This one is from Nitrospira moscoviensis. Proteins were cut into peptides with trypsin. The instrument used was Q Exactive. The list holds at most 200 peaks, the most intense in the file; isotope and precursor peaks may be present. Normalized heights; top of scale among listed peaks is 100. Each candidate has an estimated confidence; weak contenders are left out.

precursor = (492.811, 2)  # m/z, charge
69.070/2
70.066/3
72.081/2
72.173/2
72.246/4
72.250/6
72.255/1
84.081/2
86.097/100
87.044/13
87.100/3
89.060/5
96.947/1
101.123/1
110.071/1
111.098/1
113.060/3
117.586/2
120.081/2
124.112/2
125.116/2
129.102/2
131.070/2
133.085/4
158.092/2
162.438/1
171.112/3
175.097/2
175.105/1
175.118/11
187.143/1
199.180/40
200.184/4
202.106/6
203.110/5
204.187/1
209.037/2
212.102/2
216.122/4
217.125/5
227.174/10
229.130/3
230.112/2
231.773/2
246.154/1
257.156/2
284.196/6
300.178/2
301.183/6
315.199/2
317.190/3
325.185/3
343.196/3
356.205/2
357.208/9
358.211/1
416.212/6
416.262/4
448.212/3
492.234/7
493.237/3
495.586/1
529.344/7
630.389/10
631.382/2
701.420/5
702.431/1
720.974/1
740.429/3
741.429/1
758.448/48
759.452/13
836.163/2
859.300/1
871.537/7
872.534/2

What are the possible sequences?
ILGATIVAAR 99%

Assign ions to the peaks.
y1 = 175.12; y2 = 246.15; y3 = 317.19; y4 = 416.26; y5 = 529.34; y6 = 630.39; y7 = 701.42; y8 = 758.45; y9 = 871.54; b2 = 227.17; b3 = 284.20; y1-NH3 = 158.09; y2-NH3 = 229.13; y8-H2O = 740.43; a2 = 199.18; int LG = 171.11; int GAT-H2O = 212.10; int GAT = 230.11; int LGAT = 343.20; imm. V = 72.08; imm. L/I = 86.10; imm. L/I+i = 87.10; a2+i = 200.18; y8-H2O+i = 741.43; y8+i = 759.45; y9+i = 872.53

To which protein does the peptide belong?
Putative Mercuric reductase (NITMOv2_1011, A0A0K2G917), residues 444 to 453.